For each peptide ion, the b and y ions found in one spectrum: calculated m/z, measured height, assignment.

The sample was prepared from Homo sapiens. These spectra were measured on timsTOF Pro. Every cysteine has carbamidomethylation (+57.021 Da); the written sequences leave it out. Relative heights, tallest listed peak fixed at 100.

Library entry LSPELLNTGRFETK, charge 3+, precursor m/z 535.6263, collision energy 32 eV
- (1178.653, 43) = y_10
- (1065.569, 82) = y_9
- (952.485, 73) = y_8
- (737.394, 66) = y_6
- (589.830, 100) = y_10^2+
- (533.288, 68) = y_9^2+
- (524.271, 70) = y_4

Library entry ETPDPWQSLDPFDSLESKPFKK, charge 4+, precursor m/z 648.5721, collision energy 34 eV
- (1537.790, 25) = y_13
- (941.400, 6) = b_8
- (863.499, 34) = y_7
- (769.398, 78) = y_13^2+
- (734.456, 23) = y_6
- (726.309, 60) = b_6
- (711.885, 66) = y_12^2+
- (663.359, 64) = y_11^2+
- (589.824, 51) = y_10^2+
- (275.208, 100) = y_2

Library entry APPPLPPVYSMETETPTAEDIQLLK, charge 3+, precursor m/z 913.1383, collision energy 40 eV
- (1610.777, 38) = b_15
- (1509.729, 10) = b_14
- (1380.687, 6) = b_13
- (1285.159, 12) = y_23^2+
- (1279.639, 9) = b_12
- (1228.678, 26) = y_11
- (1150.597, 15) = b_11
- (1127.631, 22) = y_10
- (1034.511, 37) = y_18^2+
- (1030.578, 20) = y_9
- (1019.556, 22) = b_10
- (932.524, 46) = b_9
- (929.530, 18) = y_8
- (858.493, 18) = y_7
- (769.461, 29) = b_8
- (614.843, 27) = y_11^2+
- (564.319, 100) = y_10^2+
- (515.793, 43) = y_9^2+
- (476.287, 46) = b_5
- (373.281, 34) = y_3

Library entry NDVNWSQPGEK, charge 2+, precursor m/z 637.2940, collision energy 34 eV
- (1159.538, 13) = y_10
- (1044.511, 12) = y_9
- (945.442, 36) = y_8
- (831.400, 14) = y_7
- (716.300, 30) = b_6
- (645.320, 14) = y_6
- (629.268, 13) = b_5
- (558.288, 15) = y_5
- (443.188, 22) = b_4
- (430.230, 100) = y_4
- (333.177, 18) = y_3
- (329.146, 23) = b_3
- (230.077, 27) = b_2

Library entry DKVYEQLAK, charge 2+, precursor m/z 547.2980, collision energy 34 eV
- (947.483, 40) = b_8
- (850.467, 16) = y_7
- (763.362, 40) = b_6
- (751.398, 100) = y_6
- (635.304, 32) = b_5
- (588.335, 36) = y_5
- (506.261, 45) = b_4
- (459.293, 40) = y_4
- (343.198, 35) = b_3
- (331.234, 29) = y_3
- (244.129, 60) = b_2

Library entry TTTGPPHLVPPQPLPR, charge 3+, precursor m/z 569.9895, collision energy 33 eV
- (1153.684, 45) = y_10
- (904.489, 32) = b_9
- (903.541, 25) = y_8
- (805.420, 16) = b_8
- (804.473, 47) = y_7
- (767.425, 44) = b_15^2+
- (753.433, 39) = y_14^2+
- (707.420, 33) = y_6
- (692.336, 12) = b_7
- (674.398, 54) = y_12^2+
- (610.367, 59) = y_5
- (482.309, 91) = y_4
- (452.748, 100) = b_9^2+
- (402.740, 81) = y_7^2+
- (354.214, 68) = y_6^2+

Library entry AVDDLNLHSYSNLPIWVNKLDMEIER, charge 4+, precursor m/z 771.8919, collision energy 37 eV
- (1432.725, 33) = y_11
- (1329.607, 66) = b_12
- (1246.646, 42) = y_10
- (1215.564, 13) = b_11
- (1172.591, 83) = y_19^2+
- (1147.578, 59) = y_9
- (1033.535, 49) = y_8
- (1026.513, 88) = b_18^2+
- (905.440, 61) = y_7
- (878.477, 79) = y_14^2+
- (821.935, 44) = y_13^2+
- (721.849, 72) = b_13^2+
- (716.866, 52) = y_11^2+
- (677.329, 31) = y_5
- (623.827, 77) = y_10^2+
- (574.292, 65) = y_9^2+
- (517.271, 100) = y_8^2+
- (401.167, 52) = b_4
- (304.162, 18) = y_2